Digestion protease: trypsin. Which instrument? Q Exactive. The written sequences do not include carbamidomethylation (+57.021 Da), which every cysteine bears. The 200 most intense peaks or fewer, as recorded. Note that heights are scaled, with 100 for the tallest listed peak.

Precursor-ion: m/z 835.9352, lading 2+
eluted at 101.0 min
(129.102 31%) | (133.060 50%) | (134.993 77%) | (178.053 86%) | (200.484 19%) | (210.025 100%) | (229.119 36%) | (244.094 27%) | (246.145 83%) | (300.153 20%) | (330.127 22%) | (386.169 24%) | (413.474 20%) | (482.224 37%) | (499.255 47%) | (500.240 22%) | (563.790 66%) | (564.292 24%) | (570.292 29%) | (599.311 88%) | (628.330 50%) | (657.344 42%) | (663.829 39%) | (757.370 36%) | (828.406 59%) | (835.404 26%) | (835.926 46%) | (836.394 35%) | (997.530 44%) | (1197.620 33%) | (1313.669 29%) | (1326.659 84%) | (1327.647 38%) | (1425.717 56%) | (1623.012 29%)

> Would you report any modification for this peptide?
No, none to report.

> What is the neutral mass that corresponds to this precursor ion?
It comes to 1669.856 Da, via (m/z − 1.00728) × 2.

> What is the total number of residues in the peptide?
The peptide is 16 residues long.

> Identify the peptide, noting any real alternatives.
{"AADQLAKEGIEAEVIN": "99%"}

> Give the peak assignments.
- y1 +N, 133.060
- y2 +I, 246.145
- b4, 386.169
- b5 +L, 499.255
- b6 +A, 570.292
- b10, 997.530
- b11++ +E, 563.790
- b12 +A, 1197.620
- b12++, 599.311
- b13 +E, 1326.659
- b13++, 663.829
- b14 +V, 1425.717
- y2-NH3, 229.119
- b5-NH3, 482.224
- internal-DQ, 244.094
- internal-EGI, 300.153
- internal-EAE, 330.127
- b11++ iso1, 564.292

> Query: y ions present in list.
y1 and y2.

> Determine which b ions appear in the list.
b4, b5, b6, b10, b11, b12, b13 and b14.